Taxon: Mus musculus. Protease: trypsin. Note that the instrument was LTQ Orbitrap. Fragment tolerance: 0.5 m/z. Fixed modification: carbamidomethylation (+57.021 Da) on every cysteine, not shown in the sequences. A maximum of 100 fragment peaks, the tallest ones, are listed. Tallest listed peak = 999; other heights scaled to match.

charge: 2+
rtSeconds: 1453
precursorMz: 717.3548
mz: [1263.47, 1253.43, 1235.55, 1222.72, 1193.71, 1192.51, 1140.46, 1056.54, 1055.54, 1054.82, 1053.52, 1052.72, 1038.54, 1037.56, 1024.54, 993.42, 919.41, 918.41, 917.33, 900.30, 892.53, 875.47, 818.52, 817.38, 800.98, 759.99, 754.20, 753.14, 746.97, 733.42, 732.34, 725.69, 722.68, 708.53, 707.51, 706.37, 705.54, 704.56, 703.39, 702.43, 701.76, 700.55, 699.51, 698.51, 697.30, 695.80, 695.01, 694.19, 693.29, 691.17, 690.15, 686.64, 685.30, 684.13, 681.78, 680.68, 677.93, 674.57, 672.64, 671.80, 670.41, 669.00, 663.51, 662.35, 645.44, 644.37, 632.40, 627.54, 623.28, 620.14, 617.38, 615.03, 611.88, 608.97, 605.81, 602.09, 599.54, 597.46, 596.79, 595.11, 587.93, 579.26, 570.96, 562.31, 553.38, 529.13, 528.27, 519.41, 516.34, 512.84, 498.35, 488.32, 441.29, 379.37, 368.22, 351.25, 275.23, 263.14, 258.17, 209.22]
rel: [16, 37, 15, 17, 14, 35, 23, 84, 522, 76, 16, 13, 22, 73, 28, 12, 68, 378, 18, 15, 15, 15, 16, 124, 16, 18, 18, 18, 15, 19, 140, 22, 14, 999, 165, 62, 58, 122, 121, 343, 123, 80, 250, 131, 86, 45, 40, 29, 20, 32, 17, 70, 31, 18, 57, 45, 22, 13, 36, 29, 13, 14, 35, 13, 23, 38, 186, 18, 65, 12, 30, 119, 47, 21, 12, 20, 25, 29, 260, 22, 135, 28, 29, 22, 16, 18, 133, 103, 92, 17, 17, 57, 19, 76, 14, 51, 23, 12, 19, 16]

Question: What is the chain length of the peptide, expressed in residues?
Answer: 12 residues in total.

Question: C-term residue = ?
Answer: The residue is arginine (R).

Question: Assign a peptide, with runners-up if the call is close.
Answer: AVAHHTDCTFIR(+6.02)
Est. probability: 99%

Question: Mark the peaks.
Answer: 702.43 = y5; 817.38 = y6; 918.41 = y7; 1055.54 = y8; 528.27 = y8(2+); 1192.51 = y9; 596.79 = y9(2+); 632.40 = y10(2+); 379.37 = b4; 516.34 = b5; 617.38 = b6; 732.34 = b7; 1140.46 = b10; 685.30 = y5-17; 1037.56 = y8-18; 519.41 = y8-18(2+); 587.93 = y9-18(2+); 351.25 = a4; 488.32 = a5; 708.53 = p-18(2+); 703.39 = y5 iso1; 733.42 = b7 iso1; 818.52 = y6 iso1; 919.41 = y7 iso1; 1056.54 = y8 iso1